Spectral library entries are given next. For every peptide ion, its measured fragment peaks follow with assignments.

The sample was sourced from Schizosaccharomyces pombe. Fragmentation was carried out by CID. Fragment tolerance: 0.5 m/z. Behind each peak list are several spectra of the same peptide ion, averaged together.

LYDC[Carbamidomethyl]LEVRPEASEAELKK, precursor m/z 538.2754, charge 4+
249.20 | 5 a2
276.00 | 2
277.00 | 4 b2
326.10 | 5
438.30 | 1
453.30 | 4
496.20 | 1
510.10 | 1
517.20 | 2
520.30 | 2
521.30 | 1
528.20 | 4
529.50 | 2
587.30 | 6
588.50 | 1
619.60 | 3
625.60 | 100 y16+++
627.10 | 4
629.40 | 2
673.90 | 2
679.50 | 10
680.10 | 21 y17+++
743.50 | 4 y13++
744.20 | 2
800.20 | 6 y14++
880.40 | 1
Confidence in the match: 99%

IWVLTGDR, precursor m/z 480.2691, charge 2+
272.20 | 10
283.30 | 7
290.20 | 10 y2
300.20 | 46 b2
322.00 | 10
341.00 | 8
347.10 | 13 y3
363.70 | 7
390.00 | 9
392.50 | 8
393.70 | 11
399.20 | 23 b3
402.40 | 7
404.70 | 8
423.70 | 14 y7++
425.30 | 7
434.00 | 6
444.00 | 9
445.10 | 11
448.40 | 28 y4
451.80 | 12
453.50 | 12
460.30 | 8
462.30 | 38
463.00 | 8
467.20 | 11
470.80 | 47 precursor-H2O++
471.70 | 15
518.50 | 9
547.60 | 9
561.30 | 26 y5
562.40 | 8 y5 iso1
563.00 | 14
588.20 | 12
604.40 | 9
616.20 | 10
627.20 | 31
640.40 | 7
660.20 | 100 y6
661.50 | 19
Confidence in the match: 99%

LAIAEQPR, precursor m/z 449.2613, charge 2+
157.00 | 7
185.20 | 25 b2
251.10 | 15
253.20 | 10
262.10 | 10
272.20 | 16 y2
279.10 | 12
298.20 | 8 b3
341.40 | 7
343.00 | 8
345.10 | 13
357.20 | 71 y6++
357.80 | 8
361.10 | 22
362.40 | 11
366.30 | 8
369.10 | 10
390.70 | 7
395.70 | 6
400.30 | 21 y3
417.10 | 7
418.10 | 14
419.10 | 10
422.10 | 12
431.00 | 10
480.10 | 6
498.40 | 7 b5
529.30 | 63 y4
530.20 | 11 y4 iso1
531.40 | 11
572.90 | 15
573.70 | 9
600.30 | 100 y5
601.40 | 16 y5 iso1
618.40 | 35
619.40 | 10
626.40 | 10 b6
671.60 | 17
713.40 | 80 y6
714.50 | 19 y6 iso1
Confidence in the match: 99%

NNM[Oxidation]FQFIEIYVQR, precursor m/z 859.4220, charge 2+
303.30 | 8 y2
402.30 | 20 y3
565.30 | 100 y4
566.40 | 13 y4 iso1
651.30 | 8 b5
678.40 | 30 y5
745.70 | 8 y11++
781.40 | 11
798.50 | 10 b6
802.30 | 8 y12++
807.50 | 74 y6
808.40 | 17 y6 iso1
823.90 | 13
824.80 | 8
827.50 | 12
828.20 | 8
833.50 | 14
841.50 | 19
842.20 | 10
847.70 | 9
894.30 | 19 b7-NH3
911.30 | 13 b7
920.50 | 31 y7
921.60 | 9 y7 iso1
1023.50 | 14 b8-NH3
1040.50 | 9 b8
1041.50 | 7 b8 iso1
1067.50 | 41 y8
1068.60 | 12 y8 iso1
1136.40 | 26 b9-NH3
1137.50 | 10 b9-NH3 iso1
1153.40 | 32 b9
1154.40 | 10 b9 iso1
1195.60 | 21 y9
1196.60 | 8 y9 iso1
1299.50 | 11 b10-NH3
1316.50 | 15 b10
1342.60 | 24 y10
1343.70 | 9 y10 iso1
1415.60 | 11 b11
Confidence in the match: 99%

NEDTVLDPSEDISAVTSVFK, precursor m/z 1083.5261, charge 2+
524.30 | 5
541.20 | 7 b5-H2O
542.30 | 4
559.30 | 6 b5
581.40 | 8 y5
637.40 | 3
655.30 | 6 b6-NH3
672.60 | 10 b6
680.40 | 5 y6
751.60 | 4 y7
752.50 | 5
769.20 | 6 b7-H2O
770.10 | 6
787.40 | 16 b7
788.40 | 5 b7 iso1
838.50 | 9 y8
839.40 | 3 y8 iso1
905.10 | 3
951.60 | 5 y9
1057.30 | 5
1064.50 | 7
1066.70 | 7 y10
1067.70 | 3 y10 iso1
1196.60 | 3
1215.70 | 3 b11
1282.90 | 6 y12
1328.50 | 7 b12
1379.60 | 100 y13
1380.70 | 37 y13 iso1
1487.40 | 3
1494.70 | 45 y14
1495.70 | 24 y14 iso1
1567.70 | 3 b15-H2O
1585.80 | 9 b15
1586.60 | 3
1607.80 | 27 y15
1608.70 | 13 y15 iso1
1687.00 | 5 b16
1707.00 | 4 y16
1873.30 | 3
Confidence in the match: 99%

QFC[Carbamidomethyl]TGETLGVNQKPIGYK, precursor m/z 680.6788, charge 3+
260.20 | 19
264.00 | 8
419.20 | 10 b3-NH3
421.20 | 31
474.40 | 15 y8++
524.00 | 9 y9++
552.40 | 38 y10++
577.40 | 15 y5
588.10 | 12
589.20 | 14 y16+++
608.40 | 12
609.00 | 10 y11++
616.40 | 8
632.70 | 9
638.50 | 15
638.90 | 58
639.50 | 19
644.90 | 15
646.10 | 15
658.30 | 11
659.50 | 36 y12++
660.70 | 10
662.30 | 18
663.10 | 27
664.30 | 9
669.20 | 100
671.60 | 27
705.30 | 12 y6 or b6-H2O
706.50 | 9
724.40 | 11
752.70 | 43 y14++
803.10 | 57 y15++
874.60 | 10
875.30 | 10
883.20 | 32 y16++
883.50 | 13
902.40 | 9
947.50 | 9 y8 or b17++
976.30 | 9
1075.30 | 15
Confidence in the match: 99%